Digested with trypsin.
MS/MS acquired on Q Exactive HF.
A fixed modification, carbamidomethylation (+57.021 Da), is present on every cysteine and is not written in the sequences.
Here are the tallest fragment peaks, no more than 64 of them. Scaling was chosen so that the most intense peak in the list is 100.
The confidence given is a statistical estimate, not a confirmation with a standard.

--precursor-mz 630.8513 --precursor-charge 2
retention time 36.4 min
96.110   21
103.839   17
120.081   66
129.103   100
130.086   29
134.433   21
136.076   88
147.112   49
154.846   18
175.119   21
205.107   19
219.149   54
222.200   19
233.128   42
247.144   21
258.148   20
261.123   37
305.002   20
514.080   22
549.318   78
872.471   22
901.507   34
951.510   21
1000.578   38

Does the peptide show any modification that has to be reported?
None to report.

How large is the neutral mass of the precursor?
1259.688 Da, calculated as (m/z − 1.00728) × 2.

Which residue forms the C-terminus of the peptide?
Residue: lysine (K).

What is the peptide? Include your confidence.
YPVQLRDLEK
Chance of being right: 0.99

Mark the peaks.
129.103 (y1-H2O), 130.086 (y1-NH3), 136.076 (imm(Y)), 147.112 (y1), 233.128 (a2), 258.148 (y2-H2O), 261.123 (b2), 549.318 (y9²⁺), 872.471 (b7), 901.507 (y7), 1000.578 (y8)

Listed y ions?
y1, y7, y8 and y9.

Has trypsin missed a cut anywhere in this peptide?
Cleavage did not occur after R6; the total is 1.

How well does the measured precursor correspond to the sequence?
Compared with the calculated m/z (630.8510), the error amounts to +0.5 ppm.

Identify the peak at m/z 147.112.
At m/z 147.112 the ion is y1, which denotes the last residue (K), charge 1+.